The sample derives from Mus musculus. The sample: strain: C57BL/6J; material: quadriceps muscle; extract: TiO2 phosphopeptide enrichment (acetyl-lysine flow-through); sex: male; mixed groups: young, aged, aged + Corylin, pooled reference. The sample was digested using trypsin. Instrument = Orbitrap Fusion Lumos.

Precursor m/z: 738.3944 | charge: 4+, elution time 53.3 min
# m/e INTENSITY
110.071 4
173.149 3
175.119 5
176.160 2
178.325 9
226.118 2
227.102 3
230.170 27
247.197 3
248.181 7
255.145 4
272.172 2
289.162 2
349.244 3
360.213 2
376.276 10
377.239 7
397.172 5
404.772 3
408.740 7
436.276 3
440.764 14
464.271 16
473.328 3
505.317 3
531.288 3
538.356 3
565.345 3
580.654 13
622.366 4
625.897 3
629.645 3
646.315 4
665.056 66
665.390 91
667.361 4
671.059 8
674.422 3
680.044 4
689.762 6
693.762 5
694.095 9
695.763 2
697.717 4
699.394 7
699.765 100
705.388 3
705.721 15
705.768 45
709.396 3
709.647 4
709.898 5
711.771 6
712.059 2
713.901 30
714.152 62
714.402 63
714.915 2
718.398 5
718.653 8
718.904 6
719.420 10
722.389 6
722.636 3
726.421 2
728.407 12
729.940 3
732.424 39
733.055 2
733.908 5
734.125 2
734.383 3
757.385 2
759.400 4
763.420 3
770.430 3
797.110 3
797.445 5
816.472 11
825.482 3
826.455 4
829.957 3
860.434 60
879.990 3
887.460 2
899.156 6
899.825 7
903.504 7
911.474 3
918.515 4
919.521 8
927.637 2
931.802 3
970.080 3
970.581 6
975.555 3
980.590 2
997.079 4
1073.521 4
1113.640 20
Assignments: 175.12 -> y1 | 230.17 -> intact tag | 255.15 -> y2-NH3 | 272.17 -> y2 | 349.24 -> a1 | 360.21 -> y7++ | 377.24 -> b1 | 397.17 -> internal PPSD | 408.74 -> y8++ | 436.28 -> a2 | 464.27 -> b2 | 565.35 -> y5 | 622.37 -> y6 | 697.72 -> y17+++ | 699.39 -> b9-H3PO4++ | 713.90 -> parent-H3PO4++++ | 714.15 -> parent-H3PO4++++ isotope | 714.40 -> parent-H3PO4++++ 2nd isotope | 719.42 -> y7 | 728.41 -> y14++ | 816.47 -> y8 | 860.43 -> b6 | 903.50 -> y9 | 997.08 -> y17-H3PO4++ | 1113.64 -> y11
Top hit: [+229.1629]-FSPPSDPK[+229.1629]T[+79.9663]ARDPISPPGPPVPR
ID confidence: 0.95
Molecular formula: C125[13C]8H211N32[15N]2O39P | Protein match: Titin (Ttn, A2ASS6) | Organism: Mus musculus | Measured neutral mass: 2949.548 Da | Stretches of unproven order: P3-D6, P7-T9, A10-D12, P13-I14, P19-V21